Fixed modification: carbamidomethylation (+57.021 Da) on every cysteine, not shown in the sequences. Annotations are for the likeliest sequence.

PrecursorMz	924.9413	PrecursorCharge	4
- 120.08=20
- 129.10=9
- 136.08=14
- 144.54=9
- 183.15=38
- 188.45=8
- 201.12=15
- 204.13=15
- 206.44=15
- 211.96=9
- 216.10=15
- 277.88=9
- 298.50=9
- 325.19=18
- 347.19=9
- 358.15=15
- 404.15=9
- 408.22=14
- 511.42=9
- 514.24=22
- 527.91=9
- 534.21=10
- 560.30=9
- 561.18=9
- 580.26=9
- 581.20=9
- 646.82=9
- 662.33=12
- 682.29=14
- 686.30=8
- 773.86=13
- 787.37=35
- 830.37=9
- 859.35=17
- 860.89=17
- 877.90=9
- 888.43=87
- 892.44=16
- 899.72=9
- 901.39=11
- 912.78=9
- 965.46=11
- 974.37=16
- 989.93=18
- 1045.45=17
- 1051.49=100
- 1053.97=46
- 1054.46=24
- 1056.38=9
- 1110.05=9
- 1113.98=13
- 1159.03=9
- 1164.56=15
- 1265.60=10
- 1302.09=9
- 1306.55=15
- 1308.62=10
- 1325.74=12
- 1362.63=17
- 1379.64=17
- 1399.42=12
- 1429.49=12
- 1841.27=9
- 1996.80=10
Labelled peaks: y2 +GK 204.13; y6 662.33; y8 +PE 888.43; y9 +Y 1051.49; y10 +I 1164.56; y11 +T 1265.60; y12 +N 1379.64; b3 +YGH 358.15; b5 +GV 514.24; b8 +SEE 859.35; b9 +D 974.37; b11^2 +KG 580.26; b12 +F 1306.55; b13^2 +G 682.29; b15^2 +PI 787.37; b16^2 +F 860.89; b18^2 +EE 989.93; b19^2 +Q 1053.97; b21^2 +PI 1159.03; y1-18 129.10; y12-17 1362.63; y19-17^2 1110.05; b19-17^2 1045.45; internal SL 201.12; internal NT 216.10; internal PIN 325.19; internal FEEQ 534.21; Imm-F 120.08; Imm-Y 136.08
Peptide: YGHGVSEEDKGFGPIFEEQPINTIYPEESLEGK at M+1 (0.90)
Modified residues: none; Chemical formula: C166H243N39O57; Monoisotopic mass: 3694.7315 Da; Bond coverage: 18 of 32; Protein match: Contactin-1 (CNTN1, Q12860); Location: 28-60; Species: Homo sapiens; Observed mass: 3695.736 Da (M+1 peak); Order taken from the database: Y1-H3, G4-V5, S6-E8, K10-G11, P14-I15, P20-I21, P26-E27, E28-E31, G32-K33

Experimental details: Material from Homo sapiens was analysed. The sample: clinical group: histologically normal; time: adult; material: retina; extract: basic reversed-phase peptide fractionation; method: basic reversed-phase fractionation, LTQ Orbitrap Elite; fraction: 06. Digestion enzyme: trypsin. Method used for fragmentation: HCD.